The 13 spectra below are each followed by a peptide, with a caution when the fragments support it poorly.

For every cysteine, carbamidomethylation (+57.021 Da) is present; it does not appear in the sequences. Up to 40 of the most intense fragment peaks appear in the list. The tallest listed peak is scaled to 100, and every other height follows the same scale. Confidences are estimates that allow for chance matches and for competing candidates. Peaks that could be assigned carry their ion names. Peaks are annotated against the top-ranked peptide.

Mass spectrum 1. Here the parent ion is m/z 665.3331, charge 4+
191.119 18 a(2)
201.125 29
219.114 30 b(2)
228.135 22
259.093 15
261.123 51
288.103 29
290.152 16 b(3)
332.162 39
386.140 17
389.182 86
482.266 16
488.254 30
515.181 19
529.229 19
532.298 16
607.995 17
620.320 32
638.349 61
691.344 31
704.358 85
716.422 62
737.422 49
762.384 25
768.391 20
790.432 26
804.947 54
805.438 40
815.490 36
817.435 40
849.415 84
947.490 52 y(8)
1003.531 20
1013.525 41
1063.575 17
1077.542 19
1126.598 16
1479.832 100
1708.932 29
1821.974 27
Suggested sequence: AFAFVTFADDQVAQSLCGEDLIIK (60%) / none of these (40%)
Precursor neutral mass: 2657.303 Da

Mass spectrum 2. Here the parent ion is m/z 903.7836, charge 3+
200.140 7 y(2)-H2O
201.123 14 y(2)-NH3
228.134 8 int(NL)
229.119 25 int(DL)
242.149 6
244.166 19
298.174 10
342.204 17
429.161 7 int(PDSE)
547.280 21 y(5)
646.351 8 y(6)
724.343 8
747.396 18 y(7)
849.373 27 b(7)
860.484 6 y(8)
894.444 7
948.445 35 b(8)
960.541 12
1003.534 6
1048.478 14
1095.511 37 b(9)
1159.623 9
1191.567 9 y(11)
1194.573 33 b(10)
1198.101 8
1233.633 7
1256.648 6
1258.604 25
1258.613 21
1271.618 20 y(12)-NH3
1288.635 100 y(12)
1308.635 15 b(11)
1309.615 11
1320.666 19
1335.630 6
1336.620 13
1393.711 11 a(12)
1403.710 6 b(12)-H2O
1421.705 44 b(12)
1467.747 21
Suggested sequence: DRSDLFDVFVNLPDSEITVSQNAK (90%)
Backbone bonds with an ion: 11 of 23; From protein: DENN domain-containing protein 10 (dennd10, A8E7G4); Precursor neutral mass: 2708.329 Da; Order not fixed by the main ion series: D1-D7, D14-E16, S20-K24

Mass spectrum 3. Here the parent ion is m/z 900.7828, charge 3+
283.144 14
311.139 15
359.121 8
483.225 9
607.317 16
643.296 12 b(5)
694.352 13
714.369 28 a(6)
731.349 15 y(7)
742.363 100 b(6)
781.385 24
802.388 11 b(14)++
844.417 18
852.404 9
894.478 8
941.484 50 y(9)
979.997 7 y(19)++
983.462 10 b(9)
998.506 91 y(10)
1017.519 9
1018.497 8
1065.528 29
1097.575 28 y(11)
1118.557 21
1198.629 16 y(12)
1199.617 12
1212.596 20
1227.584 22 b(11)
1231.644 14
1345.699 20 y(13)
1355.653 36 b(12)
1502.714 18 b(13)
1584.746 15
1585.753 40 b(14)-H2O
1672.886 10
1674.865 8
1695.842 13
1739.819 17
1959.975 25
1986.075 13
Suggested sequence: YRGEHVPGSPFQFTVGPLGEGGFHK (90%)
Backbone bonds with an ion: 10 of 24; From protein: Filamin-C isoform X1 (flnca, A0AC58IZ27); Precursor neutral mass: 2699.327 Da; Order not fixed by the main ion series: Y1-H5, P7-S9, P10-F11, P17-L18, G19-K25

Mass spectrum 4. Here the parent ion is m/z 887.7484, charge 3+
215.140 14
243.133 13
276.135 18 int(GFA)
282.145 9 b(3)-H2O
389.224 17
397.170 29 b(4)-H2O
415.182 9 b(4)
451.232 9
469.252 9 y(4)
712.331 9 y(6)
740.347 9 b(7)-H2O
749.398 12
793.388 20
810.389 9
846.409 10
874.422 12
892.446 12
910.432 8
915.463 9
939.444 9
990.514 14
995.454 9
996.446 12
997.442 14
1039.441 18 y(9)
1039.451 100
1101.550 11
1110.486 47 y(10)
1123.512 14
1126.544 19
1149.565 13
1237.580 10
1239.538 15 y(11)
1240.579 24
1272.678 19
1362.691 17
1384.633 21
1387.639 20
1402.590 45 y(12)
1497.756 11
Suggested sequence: EGLDLETIGFAIYEAPDDQDHQGK (90%)
Backbone bonds with an ion: 7 of 23; From protein: Calpain-9 (capn9, Q6DG44); Precursor neutral mass: 2660.223 Da; Order not fixed by the main ion series: E1-D4, L5-I12, P16-D18, Q19-D20, H21-K24

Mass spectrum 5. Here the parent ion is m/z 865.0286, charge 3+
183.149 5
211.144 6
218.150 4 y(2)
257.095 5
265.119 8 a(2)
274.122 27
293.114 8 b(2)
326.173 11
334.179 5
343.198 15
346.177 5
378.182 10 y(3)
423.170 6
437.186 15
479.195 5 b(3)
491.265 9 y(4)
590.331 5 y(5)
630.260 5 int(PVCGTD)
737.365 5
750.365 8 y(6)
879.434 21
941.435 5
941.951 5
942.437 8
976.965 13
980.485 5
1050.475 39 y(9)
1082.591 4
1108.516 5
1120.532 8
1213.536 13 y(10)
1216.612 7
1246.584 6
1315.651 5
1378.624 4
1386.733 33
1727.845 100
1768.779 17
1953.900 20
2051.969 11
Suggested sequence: EYWPVCGTDGNTYGNECVLCAK (90%)
Backbone bonds with an ion: 9 of 21; From protein: Si:dkey-77g12.4 (spink2.11, A0A0R4IPC1); Precursor neutral mass: 2592.064 Da; Order not fixed by the main ion series: E1-Y2, P4-T12, G14-E16, A21-K22

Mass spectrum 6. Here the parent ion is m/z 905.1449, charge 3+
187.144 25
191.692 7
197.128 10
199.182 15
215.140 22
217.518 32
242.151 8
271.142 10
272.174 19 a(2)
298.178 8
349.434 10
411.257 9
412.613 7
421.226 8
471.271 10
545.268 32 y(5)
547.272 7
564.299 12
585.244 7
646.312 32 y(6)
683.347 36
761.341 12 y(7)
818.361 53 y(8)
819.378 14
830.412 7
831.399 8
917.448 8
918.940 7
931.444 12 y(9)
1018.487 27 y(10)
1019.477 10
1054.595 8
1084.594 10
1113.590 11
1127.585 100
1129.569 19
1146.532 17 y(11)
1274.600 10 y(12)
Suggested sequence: WIQTLQQTLTLIQQSLGDTPESGR (90%)
Backbone bonds with an ion: 8 of 23; From protein: Laminin subunit beta-3 (lamb3, A0AC58IFE9); Precursor neutral mass: 2712.413 Da; Order not fixed by the main ion series: W1-I12, P20-R24

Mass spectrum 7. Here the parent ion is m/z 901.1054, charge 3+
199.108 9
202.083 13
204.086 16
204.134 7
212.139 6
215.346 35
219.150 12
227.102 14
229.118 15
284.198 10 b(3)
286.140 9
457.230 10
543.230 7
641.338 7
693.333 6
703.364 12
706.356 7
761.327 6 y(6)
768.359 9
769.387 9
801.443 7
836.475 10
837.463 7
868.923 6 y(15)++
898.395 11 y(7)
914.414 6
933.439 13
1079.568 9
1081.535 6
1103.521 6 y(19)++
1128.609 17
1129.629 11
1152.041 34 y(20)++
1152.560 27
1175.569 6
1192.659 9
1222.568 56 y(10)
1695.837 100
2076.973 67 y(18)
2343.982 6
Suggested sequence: GLLDPEPDQSLSNLPQVHCYGFSK (90%)
Backbone bonds with an ion: 8 of 23; From protein: tRNA (guanine(37)-N(1))-methyltransferase (trmt5, B8A5G9); Precursor neutral mass: 2700.294 Da; Order not fixed by the main ion series: G1-L3, P7-Q9, S10-L14, P15-V17, C19-K24

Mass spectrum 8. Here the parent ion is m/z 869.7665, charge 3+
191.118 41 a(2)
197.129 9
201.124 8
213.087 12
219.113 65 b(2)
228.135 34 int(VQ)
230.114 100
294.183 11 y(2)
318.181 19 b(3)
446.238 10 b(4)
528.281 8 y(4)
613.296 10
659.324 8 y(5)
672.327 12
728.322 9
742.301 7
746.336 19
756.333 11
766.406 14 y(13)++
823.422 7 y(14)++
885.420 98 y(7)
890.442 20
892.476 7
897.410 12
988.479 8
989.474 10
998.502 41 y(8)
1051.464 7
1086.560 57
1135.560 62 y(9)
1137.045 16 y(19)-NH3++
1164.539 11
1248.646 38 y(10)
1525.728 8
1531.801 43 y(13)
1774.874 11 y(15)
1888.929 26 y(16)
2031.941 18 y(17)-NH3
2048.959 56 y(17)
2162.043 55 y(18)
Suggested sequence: AFVQLCNENPSVLHLPEMSFFK (99%)
Backbone bonds with an ion: 15 of 21; From protein: Hsc70-interacting protein (st13, Q6NX98); Precursor neutral mass: 2606.278 Da; Order not fixed by the main ion series: A1-F2, P10-V12, P16-E17, S19-F20, F21-K22

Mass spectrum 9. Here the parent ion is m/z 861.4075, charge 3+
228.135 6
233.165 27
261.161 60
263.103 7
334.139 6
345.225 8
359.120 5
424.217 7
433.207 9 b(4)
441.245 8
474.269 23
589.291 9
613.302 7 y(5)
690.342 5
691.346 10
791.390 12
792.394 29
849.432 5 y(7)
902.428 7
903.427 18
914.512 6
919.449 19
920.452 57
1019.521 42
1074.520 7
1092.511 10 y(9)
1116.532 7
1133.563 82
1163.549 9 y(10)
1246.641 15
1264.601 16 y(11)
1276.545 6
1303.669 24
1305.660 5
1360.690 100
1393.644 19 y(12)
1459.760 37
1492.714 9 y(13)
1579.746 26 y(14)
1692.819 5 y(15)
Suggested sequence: VAFDVDENLSVETANEHVYATMK (90%)
Backbone bonds with an ion: 10 of 22; From protein: Apolipoprotein Bb, tandem duplicate 1 isoform X1 (apobb.1, A0A8M2B7H0); Precursor neutral mass: 2581.201 Da; Order not fixed by the main ion series: V1-D4, V5-N8, N15-E16, H17-V18, Y19-K23

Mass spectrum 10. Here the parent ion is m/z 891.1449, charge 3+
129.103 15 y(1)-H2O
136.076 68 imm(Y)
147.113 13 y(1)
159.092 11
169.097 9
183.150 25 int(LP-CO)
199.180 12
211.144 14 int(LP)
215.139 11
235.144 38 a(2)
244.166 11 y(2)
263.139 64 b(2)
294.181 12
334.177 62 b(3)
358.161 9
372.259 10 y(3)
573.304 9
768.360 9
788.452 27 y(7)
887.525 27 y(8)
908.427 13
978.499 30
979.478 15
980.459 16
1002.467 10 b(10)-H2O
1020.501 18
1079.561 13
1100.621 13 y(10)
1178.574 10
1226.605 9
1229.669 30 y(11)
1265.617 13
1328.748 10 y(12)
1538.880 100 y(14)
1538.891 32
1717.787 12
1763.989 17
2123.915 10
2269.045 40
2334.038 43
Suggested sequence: VYALGQDGESLPLVENVVTTVDKPK (90%)
Backbone bonds with an ion: 11 of 24; From protein: Fibronectin (fn1a, B0S602); Precursor neutral mass: 2670.413 Da; Order not fixed by the main ion series: V1-Y2, L4-L11, P12-L13, N16-V17, T19-D22

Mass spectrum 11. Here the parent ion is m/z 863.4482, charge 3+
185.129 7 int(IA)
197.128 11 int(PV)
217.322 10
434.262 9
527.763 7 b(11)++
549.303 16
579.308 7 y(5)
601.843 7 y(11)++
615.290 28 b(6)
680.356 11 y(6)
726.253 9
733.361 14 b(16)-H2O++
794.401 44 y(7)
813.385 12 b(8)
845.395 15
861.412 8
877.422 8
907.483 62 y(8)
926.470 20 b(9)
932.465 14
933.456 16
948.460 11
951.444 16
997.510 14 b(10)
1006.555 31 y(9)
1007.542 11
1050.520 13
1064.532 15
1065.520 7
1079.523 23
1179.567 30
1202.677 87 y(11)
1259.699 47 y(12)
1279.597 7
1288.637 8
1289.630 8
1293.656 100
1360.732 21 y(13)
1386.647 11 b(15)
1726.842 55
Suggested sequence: GSHVYAPTIAGSSTGPVVINTTTTTR (99%)
Backbone bonds with an ion: 13 of 25; From protein: Si:dkey-10c21.1 (si:dkey-10c21.1, B0S6V5); Precursor neutral mass: 2587.323 Da; Order not fixed by the main ion series: G1-A6, P7-T8, P16-V17, T22-R26

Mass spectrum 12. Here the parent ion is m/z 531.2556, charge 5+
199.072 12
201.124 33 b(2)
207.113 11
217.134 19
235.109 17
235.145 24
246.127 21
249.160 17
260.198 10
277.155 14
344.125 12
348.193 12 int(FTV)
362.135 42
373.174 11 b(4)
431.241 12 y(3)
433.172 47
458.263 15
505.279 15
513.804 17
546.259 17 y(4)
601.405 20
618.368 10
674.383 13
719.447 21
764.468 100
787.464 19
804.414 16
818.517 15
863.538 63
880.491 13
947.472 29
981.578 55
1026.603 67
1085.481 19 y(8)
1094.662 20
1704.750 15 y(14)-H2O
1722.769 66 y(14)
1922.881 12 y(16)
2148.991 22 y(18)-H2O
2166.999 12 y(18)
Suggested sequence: SLDGIPFTVDASNHIHCIEDFHK (90%)
Backbone bonds with an ion: 8 of 22; From protein: Lipoma-preferred partner isoform X1 (lpp, A0AB32TPX2); Precursor neutral mass: 2651.242 Da; Order not fixed by the main ion series: S1-L2, D3-G4, P6-F7, T8-V9, D10-I15, H16-E19, F21-K23

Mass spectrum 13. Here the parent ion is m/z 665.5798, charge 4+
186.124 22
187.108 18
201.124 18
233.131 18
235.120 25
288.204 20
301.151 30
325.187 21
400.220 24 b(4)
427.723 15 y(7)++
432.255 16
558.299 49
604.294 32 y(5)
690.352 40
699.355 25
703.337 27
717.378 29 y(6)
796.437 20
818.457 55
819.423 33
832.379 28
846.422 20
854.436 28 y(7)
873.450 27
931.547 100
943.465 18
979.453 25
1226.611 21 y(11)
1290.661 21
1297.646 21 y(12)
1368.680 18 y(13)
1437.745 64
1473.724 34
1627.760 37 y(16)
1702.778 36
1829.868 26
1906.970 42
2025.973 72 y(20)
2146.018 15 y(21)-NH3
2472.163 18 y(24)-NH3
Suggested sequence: GIQTPHPSTLSGDAADSAVHIAEQEK (90%)
Backbone bonds with an ion: 9 of 25; From protein: Microtubule-actin cross-linking factor 1 isoform X1 (macf1a, A0AB32T8N6); Precursor neutral mass: 2658.290 Da; Order not fixed by the main ion series: G1-T4, P5-H6, P7-L10, S11-D13, D16-V19, A22-K26

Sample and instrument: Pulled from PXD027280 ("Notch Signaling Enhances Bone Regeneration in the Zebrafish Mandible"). This one is from Danio rerio. The proteins had been digested by trypsin. Note that the instrument was Q Exactive HF. Fragment m/z values are singly charged equivalents where a charge could be assigned, and as recorded otherwise.